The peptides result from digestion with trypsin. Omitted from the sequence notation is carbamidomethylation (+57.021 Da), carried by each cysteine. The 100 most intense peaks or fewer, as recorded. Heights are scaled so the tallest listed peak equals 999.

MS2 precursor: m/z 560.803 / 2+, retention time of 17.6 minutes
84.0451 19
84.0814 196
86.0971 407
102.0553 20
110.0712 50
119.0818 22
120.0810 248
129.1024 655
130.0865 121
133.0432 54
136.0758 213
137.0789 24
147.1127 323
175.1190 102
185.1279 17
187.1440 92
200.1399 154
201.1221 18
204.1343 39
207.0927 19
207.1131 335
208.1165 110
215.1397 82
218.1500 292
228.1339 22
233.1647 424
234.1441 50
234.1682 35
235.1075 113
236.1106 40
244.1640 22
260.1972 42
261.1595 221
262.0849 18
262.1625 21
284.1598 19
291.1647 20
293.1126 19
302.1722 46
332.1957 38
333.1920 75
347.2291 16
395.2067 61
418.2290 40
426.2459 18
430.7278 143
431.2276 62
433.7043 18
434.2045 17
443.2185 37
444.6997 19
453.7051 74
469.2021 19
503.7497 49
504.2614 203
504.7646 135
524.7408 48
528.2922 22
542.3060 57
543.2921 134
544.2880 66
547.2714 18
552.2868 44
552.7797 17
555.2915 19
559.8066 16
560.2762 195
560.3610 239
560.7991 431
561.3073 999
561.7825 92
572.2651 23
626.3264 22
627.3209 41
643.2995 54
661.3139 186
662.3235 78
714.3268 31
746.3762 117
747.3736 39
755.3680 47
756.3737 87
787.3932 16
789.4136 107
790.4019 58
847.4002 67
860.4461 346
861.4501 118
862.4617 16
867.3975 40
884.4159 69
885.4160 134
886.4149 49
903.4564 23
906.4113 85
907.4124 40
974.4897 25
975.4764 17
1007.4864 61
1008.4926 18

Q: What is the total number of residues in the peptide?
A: Length: 10 residues.

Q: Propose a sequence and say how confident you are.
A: LFAKNEAEAK - 99%

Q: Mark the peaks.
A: [(84.05, "E-H2O immonium"), (84.08, "K-NH3 immonium"), (86.10, "L/I immonium"), (102.06, "E immonium"), (120.08, "F immonium"), (129.10, "y1-H2O"), (130.09, "y1-NH3"), (147.11, "y1"), (200.14, "y2-H2O"), (201.12, "y2-NH3"), (218.15, "y2"), (233.16, "a2"), (234.17, "a2 13C"), (261.16, "b2"), (262.16, "b2 13C"), (332.20, "b3"), (395.21, "y7 2+"), (418.23, "y4"), (430.73, "y8 2+"), (431.23, "y8 2+ 13C"), (504.26, "y9 2+"), (504.76, "y9 2+ 13C"), (547.27, "y5"), (552.29, "p-NH3 2+"), (560.80, "p 2+"), (643.30, "y6-H2O"), (661.31, "y6"), (662.32, "y6 13C"), (789.41, "y7"), (860.45, "y8"), (861.45, "y8 13C"), (903.46, "b8"), (974.49, "b9")]

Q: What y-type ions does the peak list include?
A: y1, y2, y4, y5, y6, y7, y8 and y9.